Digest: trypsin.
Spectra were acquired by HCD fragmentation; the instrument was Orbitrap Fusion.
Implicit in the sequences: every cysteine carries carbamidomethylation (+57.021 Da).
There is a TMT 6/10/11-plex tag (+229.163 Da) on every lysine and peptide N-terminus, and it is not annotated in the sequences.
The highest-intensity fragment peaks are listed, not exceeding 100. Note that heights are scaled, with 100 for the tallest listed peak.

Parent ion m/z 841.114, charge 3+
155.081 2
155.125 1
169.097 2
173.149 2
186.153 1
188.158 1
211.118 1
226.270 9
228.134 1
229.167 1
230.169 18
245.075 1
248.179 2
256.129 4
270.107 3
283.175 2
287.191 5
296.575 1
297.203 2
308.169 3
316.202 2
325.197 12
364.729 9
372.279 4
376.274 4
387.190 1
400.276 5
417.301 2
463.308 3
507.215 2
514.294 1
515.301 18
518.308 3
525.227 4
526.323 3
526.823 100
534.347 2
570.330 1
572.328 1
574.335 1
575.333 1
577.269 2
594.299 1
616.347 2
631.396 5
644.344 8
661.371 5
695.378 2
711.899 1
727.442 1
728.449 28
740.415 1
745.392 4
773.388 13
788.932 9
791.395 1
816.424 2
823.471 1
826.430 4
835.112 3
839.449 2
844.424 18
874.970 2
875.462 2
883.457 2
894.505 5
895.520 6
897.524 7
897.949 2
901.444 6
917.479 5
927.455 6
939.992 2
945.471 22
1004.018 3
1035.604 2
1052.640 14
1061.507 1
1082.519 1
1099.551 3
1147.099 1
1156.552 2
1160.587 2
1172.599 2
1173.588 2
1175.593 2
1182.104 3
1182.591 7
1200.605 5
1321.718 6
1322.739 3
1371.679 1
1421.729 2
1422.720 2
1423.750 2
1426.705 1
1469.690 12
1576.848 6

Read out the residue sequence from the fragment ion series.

With a charge of 3+, the precursor at m/z 841.114 amounts to 2520.320 Da as a neutral molecule.

y series, C-terminal residue first, counted from water plus a proton (19.018):
y1 376.274: +357.256 = K(+229.16)
y2 463.308: +87.034 = S
y3 534.347: +71.039 = A
y4 631.396: +97.049 = P
y5 728.449: +97.053 = P
y? 1052.640: +324.191 = an open gap
y? 1576.848: +524.208 = an open gap
Last y -> MH+ (whole peptide): 944.48 = an open gap

b series, reading in from the N-terminus, initial value a proton (1.007):
b1 287.191: +286.184 = G with the terminal +229.16
b2 400.276: +113.085 = L/I
b3 515.301: +115.025 = D
b4 644.344: +129.043 = E
b5 773.388: +129.044 = E
b6 844.424: +71.036 = A
b7 945.471: +101.047 = T
b9 1099.551: +154.080 = a gap that fits G + P (order open)
b10 1200.605: +101.054 = T
b? 1469.690: +269.085 = an open gap

From these steps alone: GLDEEAT<gap 154.080>T<gap 269.085><gap 324.191>PPASK. L = Leu or Ile.

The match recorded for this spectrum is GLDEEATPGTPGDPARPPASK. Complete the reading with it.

154.080 Da is PG, whose residues add up to 154.074.
269.085 Da is PGD, whose residues add up to 269.101.
324.191 Da is PAR, whose residues add up to 324.191.
Peptide mass: 2520.323 Da (calculated).

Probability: 0.99
What each peak is: y8^2+ 526.823, y5 728.449, b7 945.471, b3 515.301, b6 844.424, cleaved tag 230.169, y8 1052.640, b5 773.388, PAR internal 325.197, b13 1469.690, y14^2+ 788.932, y5^2+ 364.729, b4 644.344, b10-18 1182.591, b7-18 927.455, y14 1576.848, y4 631.396, a7 917.479, b10 1200.605, y11^2+ 661.371, b2 400.276, b1 287.191, TPG internal 256.129, y1 376.274, a2 372.279, a5 745.392, PGTPGD internal 525.227, y18^2+ 1004.018, y2 463.308, b9 1099.551, PGD internal 270.107, parent-18^3+ 835.112, y8-17^2+ 518.308, a6 816.424, y4^2+ 316.202, a4 616.347, y8-17 1035.604, PG internal 155.081, PA internal 169.097, y15^2+ 839.449, a10 1172.599, y3 534.347, y16^2+ 874.970, y12^2+ 711.899, y9-18^2+ 575.333, PGDPAR internal 594.299, y13^2+ 740.415, DE internal 245.075